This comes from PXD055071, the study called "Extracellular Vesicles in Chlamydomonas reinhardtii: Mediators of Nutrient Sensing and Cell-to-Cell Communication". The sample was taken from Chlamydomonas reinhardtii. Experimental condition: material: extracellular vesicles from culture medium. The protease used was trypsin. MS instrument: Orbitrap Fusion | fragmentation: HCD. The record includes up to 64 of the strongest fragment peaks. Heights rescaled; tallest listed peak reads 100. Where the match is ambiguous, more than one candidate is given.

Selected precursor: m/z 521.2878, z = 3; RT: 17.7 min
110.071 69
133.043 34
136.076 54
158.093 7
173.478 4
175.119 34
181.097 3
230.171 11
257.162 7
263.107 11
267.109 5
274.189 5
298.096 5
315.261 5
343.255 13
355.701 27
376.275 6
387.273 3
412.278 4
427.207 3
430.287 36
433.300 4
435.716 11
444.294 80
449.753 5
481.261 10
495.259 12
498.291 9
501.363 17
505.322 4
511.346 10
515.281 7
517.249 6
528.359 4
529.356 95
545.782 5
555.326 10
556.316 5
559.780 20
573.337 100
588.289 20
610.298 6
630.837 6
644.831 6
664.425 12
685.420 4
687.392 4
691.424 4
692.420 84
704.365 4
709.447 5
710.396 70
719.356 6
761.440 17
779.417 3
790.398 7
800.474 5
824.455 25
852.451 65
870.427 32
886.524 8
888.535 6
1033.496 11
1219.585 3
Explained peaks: {"175.119": "y1", "274.189": "y2", "387.273": "y3", "444.294": "y4", "573.337": "y5", "710.396": "y6", "355.701": "y6^2", "870.427": "y7", "435.716": "y7^2", "1033.496": "y8", "517.249": "y8^2", "1219.585": "y10", "610.298": "y10^2", "343.255": "b1", "430.287": "b2", "529.356": "b3", "692.420": "b4", "852.451": "b5", "495.259": "b6^2", "559.780": "b7^2", "588.289": "b8^2", "644.831": "b9^2", "158.093": "y1-17", "257.162": "y2-17", "555.326": "y5-18", "427.207": "y7-17^2", "412.278": "b2-18", "511.346": "b3-18", "315.261": "a1", "501.363": "a3", "664.425": "a4", "824.455": "a5", "515.281": "prec-18^3", "267.109": "HE internal", "298.096": "C[+57.0215]H internal", "110.071": "imm(H)", "133.043": "imm(C(cam))", "136.076": "imm(Y)", "230.171": "intact tag"}
Proposed peptide: [+229.1629]-ISVYC[+57.0215]HEGLVR
Conf.: high, 90%
Modifications: a TMT 6/10/11-plex tag on the N-terminus and carbamidomethylation on C5
Formula: C66[13C]4H113N18[15N]O19S
Backbone bonds with an ion: 10 of 10
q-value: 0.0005
Source protein: Ion transport domain-containing protein (CHLRE_10g434600v5, A0A2K3DA34)
Location: 267-277
Measured neutral mass: 1560.842 Da
Residues whose order the peaks leave open: none